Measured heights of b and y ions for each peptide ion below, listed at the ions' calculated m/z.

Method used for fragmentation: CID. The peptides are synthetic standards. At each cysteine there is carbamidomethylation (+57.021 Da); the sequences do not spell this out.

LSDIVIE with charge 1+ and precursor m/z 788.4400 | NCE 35
-----
316.150 = 120 b3
360.213 = 30 y3
429.234 = 170 b4
528.303 = 1000 b5
641.387 = 930 b6
-----

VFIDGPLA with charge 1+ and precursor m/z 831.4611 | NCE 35
-----
247.144 = 20 b2
300.192 = 210 y3
357.213 = 410 y4
360.228 = 20 b3
472.240 = 490 y5
475.255 = 130 b4
532.277 = 170 b5
585.324 = 510 y6
629.329 = 270 b6
732.393 = 60 y7
742.413 = 1000 b7
-----

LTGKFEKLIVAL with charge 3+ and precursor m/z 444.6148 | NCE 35
-----
132.102 = 80 y1
203.139 = 110 y2
215.139 = 90 b2
302.207 = 20 y3
400.255 = 40 b4
402.734 = 10 b7^2+
415.292 = 40 y4
459.276 = 20 b8^2+
515.818 = 110 b9^2+
530.842 = 10 y9^2+
547.324 = 20 b5
559.353 = 430 y10^2+
565.353 = 300 b10^2+
600.871 = 1000 b11^2+
609.876 = 310 y11^2+
676.366 = 70 b6
917.545 = 10 b8
-----

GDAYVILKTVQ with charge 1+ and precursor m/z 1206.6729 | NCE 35
-----
475.287 = 114 y4
506.225 = 91 b5
588.372 = 159 y5
619.309 = 318 b6
701.456 = 91 y6
732.393 = 500 b7
800.524 = 23 y7
860.488 = 250 b8
961.535 = 1000 b9
963.587 = 23 y8
1034.625 = 295 y9
1060.604 = 977 b10
-----

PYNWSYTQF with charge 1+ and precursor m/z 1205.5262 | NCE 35
-----
375.166 = 180 b3
558.256 = 30 y4
561.246 = 250 b4
645.288 = 30 y5
648.278 = 200 b5
811.341 = 330 b6
831.367 = 120 y6
912.389 = 300 b7
945.410 = 80 y7
1040.447 = 1000 b8
1108.473 = 30 y8
-----

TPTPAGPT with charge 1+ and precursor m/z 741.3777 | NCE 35
-----
217.118 = 20 y2
274.140 = 90 y3
345.177 = 10 y4
442.230 = 1000 y5
468.245 = 90 b5
525.267 = 330 b6
543.277 = 370 y6
622.320 = 30 b7
640.330 = 40 y7
-----

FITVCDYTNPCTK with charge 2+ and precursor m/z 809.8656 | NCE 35
-----
248.160 = 20 y2
261.160 = 70 b2
362.207 = 120 b3
408.191 = 30 y3
461.276 = 50 b4
505.244 = 1000 y4
579.731 = 180 y9^2+
619.287 = 340 y5
621.307 = 70 b5
629.266 = 40 y10^2+
679.789 = 410 y11^2+
720.334 = 300 y6
736.333 = 140 b6
883.398 = 210 y7
899.397 = 70 b7
998.425 = 330 y8
1000.444 = 100 b8
1114.487 = 380 b9
1158.455 = 990 y9
1257.524 = 270 y10
1358.572 = 340 y11
1371.571 = 30 b11
1472.618 = 70 b12
-----

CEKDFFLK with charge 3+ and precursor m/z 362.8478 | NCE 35
-----
130.602 = 131 y2^2+
147.113 = 190 y1
204.136 = 179 y3^2+
260.197 = 619 y2
267.105 = 274 b4^2+
277.670 = 167 y4^2+
290.081 = 71 b2
335.184 = 36 y5^2+
340.639 = 262 b5^2+
399.231 = 274 y6^2+
407.265 = 1000 y3
414.173 = 143 b6^2+
418.175 = 36 b3
463.753 = 119 y7^2+
470.715 = 83 b7^2+
533.202 = 131 b4
554.334 = 202 y4
669.361 = 48 y5
680.271 = 131 b5
827.339 = 107 b6
-----

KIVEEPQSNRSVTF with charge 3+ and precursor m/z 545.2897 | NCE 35
-----
166.086 = 110 y1
267.134 = 290 y2
341.255 = 20 b3
366.202 = 10 y3
405.709 = 30 y7^2+
412.729 = 70 b7^2+
453.234 = 30 y4
456.245 = 40 b8^2+
470.297 = 20 b4
518.265 = 90 y9^2+
582.786 = 20 y10^2+
591.317 = 160 b10^2+
599.340 = 90 b5
609.336 = 10 y5
634.833 = 50 b11^2+
647.307 = 30 y11^2+
684.367 = 820 b12^2+
696.393 = 20 b6
723.378 = 40 y6
734.891 = 1000 b13^2+
753.383 = 10 y13^2+
810.410 = 80 y7
824.451 = 20 b7
-----

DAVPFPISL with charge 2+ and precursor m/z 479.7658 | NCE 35
-----
187.071 = 130 b2
219.134 = 250 y2
286.140 = 560 b3
332.218 = 10 y3
383.193 = 70 b4
429.271 = 630 y4
530.261 = 480 b5
576.339 = 40 y5
627.314 = 20 b6
673.392 = 1000 y6
740.398 = 330 b7
772.460 = 70 y7
827.430 = 180 b8
-----